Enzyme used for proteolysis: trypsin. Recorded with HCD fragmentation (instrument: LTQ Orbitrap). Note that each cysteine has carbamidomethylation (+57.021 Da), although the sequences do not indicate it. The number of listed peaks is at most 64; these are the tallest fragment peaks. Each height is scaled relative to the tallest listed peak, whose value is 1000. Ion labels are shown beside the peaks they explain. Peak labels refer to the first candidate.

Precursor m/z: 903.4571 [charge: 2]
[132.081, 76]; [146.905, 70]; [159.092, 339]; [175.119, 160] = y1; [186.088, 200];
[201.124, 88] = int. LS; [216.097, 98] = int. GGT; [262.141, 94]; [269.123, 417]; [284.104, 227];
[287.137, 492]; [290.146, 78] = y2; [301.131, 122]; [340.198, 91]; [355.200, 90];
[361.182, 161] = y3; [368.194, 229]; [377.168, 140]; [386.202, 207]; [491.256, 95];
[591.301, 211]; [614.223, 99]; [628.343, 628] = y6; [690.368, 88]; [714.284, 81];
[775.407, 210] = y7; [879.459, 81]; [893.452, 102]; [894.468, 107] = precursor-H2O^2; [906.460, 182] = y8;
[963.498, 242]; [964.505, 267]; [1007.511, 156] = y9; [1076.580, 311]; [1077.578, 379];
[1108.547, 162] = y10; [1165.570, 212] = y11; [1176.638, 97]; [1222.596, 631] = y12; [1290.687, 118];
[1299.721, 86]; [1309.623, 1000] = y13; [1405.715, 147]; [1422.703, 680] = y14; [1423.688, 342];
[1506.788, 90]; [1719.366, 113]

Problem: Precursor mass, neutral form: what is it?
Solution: The neutral mass is 1804.900 Da, from (m/z − 1.00728) × 2.

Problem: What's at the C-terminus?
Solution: Residue: arginine (R).

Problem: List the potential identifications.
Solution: GNIVLSGGTTMFPGIADR [good, 90%]

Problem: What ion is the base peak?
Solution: m/z 1309.623 = y13; the last 13 residues (SGGTTMFPGIADR), charge 1+.